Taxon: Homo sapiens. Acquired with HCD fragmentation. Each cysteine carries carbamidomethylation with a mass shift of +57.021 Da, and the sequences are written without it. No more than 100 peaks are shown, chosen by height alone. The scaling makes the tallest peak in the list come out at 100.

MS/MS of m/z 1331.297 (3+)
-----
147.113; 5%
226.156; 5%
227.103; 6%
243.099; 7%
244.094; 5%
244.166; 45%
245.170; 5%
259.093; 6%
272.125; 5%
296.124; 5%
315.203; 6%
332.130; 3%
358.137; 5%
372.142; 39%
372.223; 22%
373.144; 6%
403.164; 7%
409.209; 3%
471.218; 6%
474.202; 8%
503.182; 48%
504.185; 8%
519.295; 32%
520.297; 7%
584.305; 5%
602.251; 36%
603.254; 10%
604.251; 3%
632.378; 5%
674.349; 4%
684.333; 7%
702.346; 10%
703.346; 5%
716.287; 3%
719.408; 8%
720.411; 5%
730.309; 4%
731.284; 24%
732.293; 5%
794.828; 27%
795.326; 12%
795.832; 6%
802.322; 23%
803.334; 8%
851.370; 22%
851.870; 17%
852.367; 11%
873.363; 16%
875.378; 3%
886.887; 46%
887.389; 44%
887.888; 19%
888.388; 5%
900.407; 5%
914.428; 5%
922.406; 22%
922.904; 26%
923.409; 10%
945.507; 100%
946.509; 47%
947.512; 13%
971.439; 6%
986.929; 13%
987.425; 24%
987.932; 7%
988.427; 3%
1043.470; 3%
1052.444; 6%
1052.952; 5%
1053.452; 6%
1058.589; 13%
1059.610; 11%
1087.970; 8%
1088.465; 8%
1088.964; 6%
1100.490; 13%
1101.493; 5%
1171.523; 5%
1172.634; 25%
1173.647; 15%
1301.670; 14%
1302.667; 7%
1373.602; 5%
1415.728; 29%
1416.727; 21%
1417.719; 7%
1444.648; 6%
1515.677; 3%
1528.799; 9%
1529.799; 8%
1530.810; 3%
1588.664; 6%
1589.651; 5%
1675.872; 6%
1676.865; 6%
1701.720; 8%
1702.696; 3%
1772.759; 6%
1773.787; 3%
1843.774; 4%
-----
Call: [Acetyl]-AEEMVEAAGEDERELAAEMAAAFLNENLPESIFGAPK (99%)
Elemental formula: C172H267N43O62S2; Source protein: Splicing factor 3B subunit 3 (SF3B3, Q15393); Residues: 820-856; Precursor neutral mass: 3990.869 Da
Peak assignments:
mz,ion
147.11,y1
226.16,y2-H2O
227.10,PE internal
243.10,b2
244.09,NE internal
244.17,y2
245.17,y2 M+1
259.09,EE internal
272.13,EAA internal
315.20,y3
332.13,AEM internal
358.14,NEN internal
372.14,b3
372.22,y4
373.14,b3 M+1
403.16,AAEM internal
471.22,LNEN internal
503.18,b4
504.19,b4 M+1
519.30,y5
520.30,y5 M+1
602.25,b5
603.25,b5 M+1
632.38,y6
719.41,y7
720.41,y7 M+1
730.31,b13^2+
731.28,b6
732.29,b6 M+1
794.83,b14^2+
795.33,b14^2+ M+1
795.83,b14^2+ M+2
802.32,b7
851.37,b15^2+
851.87,b15^2+ M+1
852.37,b15^2+ M+2
873.36,b8
886.89,b16^2+
887.39,b16^2+ M+1
887.89,b16^2+ M+2
888.39,b16^2+ M+3
922.41,b17^2+
922.90,b17^2+ M+1
923.41,b17^2+ M+2
945.51,y9
946.51,y9 M+1
947.51,y9 M+2
986.93,b18^2+
987.43,b18^2+ M+1
987.93,b18^2+ M+2
988.43,b18^2+ M+3
1052.44,b19^2+
1052.95,b19^2+ M+1
1053.45,b19^2+ M+2
1058.59,y10
1087.97,b20^2+
1088.47,b20^2+ M+1
1088.96,b20^2+ M+2
1172.63,y11
1173.65,y11 M+1
1301.67,y12
1302.67,y12 M+1
1415.73,y13
1416.73,y13 M+1
1417.72,y13 M+2
1515.68,b28-NH3^2+
1528.80,y14
1529.80,y14 M+1
1530.81,y14 M+2
1588.66,b14
1675.87,y15
1676.87,y15 M+1
1701.72,b15
1772.76,b16
1843.77,b17